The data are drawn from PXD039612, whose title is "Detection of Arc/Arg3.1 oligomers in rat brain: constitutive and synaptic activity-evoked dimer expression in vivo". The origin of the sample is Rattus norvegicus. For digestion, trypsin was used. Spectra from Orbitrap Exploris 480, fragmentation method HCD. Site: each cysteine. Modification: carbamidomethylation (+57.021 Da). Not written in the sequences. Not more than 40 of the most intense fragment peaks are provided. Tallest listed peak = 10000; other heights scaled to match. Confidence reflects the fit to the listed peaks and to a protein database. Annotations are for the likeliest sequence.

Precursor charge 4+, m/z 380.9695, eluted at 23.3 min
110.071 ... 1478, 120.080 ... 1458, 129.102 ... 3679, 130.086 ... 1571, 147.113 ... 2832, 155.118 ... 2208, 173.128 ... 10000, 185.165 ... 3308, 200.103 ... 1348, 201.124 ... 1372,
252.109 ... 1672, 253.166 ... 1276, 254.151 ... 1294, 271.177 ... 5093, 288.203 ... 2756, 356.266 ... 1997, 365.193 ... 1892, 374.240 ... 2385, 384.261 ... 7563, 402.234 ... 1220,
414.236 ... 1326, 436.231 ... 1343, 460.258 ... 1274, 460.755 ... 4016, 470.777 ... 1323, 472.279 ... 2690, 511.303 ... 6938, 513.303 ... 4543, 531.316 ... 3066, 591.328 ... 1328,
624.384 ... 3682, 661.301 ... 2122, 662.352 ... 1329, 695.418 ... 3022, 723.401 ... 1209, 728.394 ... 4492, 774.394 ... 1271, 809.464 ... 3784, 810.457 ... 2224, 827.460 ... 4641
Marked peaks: 147.11 -> y1+ | 374.24 -> y3+ | 511.30 -> y4+ | 624.38 -> y5+ | 695.42 -> y6+ | 809.46 -> y7+ | 271.18 -> b3+ | 384.26 -> b4+ | 513.30 -> b5+ | 129.10 -> y1-H2O+ | 130.09 -> y1-NH3+ | 460.76 -> y8-NH3++ | 253.17 -> b3-H2O+ | 254.15 -> b3-NH3+ | 356.27 -> a4+ | 200.10 -> int. AQ | 252.11 -> int. HN | 365.19 -> int. LHN | 436.23 -> int. NALH | 110.07 -> imm H
Leading candidate: KAALEAQNALHNIK
Match probability: 99%
Modifications: none; Formula: C66H113N21O20; Mass error: +1.2 ppm; Share of listed intensity explained: 55%; Bonds covered: 9 of 13; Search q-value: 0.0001; Measured neutral mass: 1519.849 Da; Order not fixed by the main ion series: K1-A3, A6-Q7, N12-I13